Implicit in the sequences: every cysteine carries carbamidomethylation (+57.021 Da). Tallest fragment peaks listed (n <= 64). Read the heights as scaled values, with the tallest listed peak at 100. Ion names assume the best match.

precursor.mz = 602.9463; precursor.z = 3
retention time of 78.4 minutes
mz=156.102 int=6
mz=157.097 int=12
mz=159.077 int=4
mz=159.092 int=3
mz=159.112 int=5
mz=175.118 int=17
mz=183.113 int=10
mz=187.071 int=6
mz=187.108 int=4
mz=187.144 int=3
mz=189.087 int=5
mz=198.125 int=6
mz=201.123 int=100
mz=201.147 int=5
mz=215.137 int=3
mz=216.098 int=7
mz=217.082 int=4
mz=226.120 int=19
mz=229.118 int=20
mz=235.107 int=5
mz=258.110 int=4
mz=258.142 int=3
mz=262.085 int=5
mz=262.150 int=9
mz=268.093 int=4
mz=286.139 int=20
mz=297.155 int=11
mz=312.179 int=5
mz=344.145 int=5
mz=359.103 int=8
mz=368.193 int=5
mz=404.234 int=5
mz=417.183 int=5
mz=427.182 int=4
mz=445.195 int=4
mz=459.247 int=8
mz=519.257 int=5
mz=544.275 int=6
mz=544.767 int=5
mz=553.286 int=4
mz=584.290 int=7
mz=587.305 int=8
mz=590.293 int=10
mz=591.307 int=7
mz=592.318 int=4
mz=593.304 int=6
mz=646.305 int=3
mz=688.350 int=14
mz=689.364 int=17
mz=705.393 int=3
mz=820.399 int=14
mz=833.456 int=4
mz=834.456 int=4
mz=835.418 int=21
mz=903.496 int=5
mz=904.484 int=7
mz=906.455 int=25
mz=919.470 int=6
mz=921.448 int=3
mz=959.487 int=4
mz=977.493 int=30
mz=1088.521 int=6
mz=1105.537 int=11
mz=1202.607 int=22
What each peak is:
175.118	y1
312.179	y2
459.247	y3
587.305	y4
688.350	y5
835.418	y6
906.455	y7
977.493	y8
553.286	y9++
1202.607	y10
229.118	b2
344.145	b3
445.195	b4
959.487	y8-H2O
1088.521	y9-NH3
544.275	y9-H2O++
544.767	y9-NH3++
427.182	b4-H2O
201.123	a2
189.087	int(DT-CO)
198.125	int(PQ-CO)
217.082	int(DT)
226.120	int(PQ)
262.085	int(TC)
297.155	int(PQA)
368.193	int(PQAA)
Candidate peptides:
1. DLDTCPQAAFTQFHR, probability 0.99
PTMs: only the fixed ones | Elemental formula: C78H115N23O25S | Calculated mass: 1805.8155 Da | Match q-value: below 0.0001 | Order not fixed by the main ion series: D1-L2

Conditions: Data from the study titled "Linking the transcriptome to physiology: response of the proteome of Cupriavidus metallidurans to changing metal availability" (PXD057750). The sample derives from Cupriavidus metallidurans CH34. Conditions of this sample: medium: Tris-buffered mineral salt medium with sodium gluconate. The proteins were cleaved with trypsin. Instrument: Orbitrap Exploris 480 (fragmentation by HCD).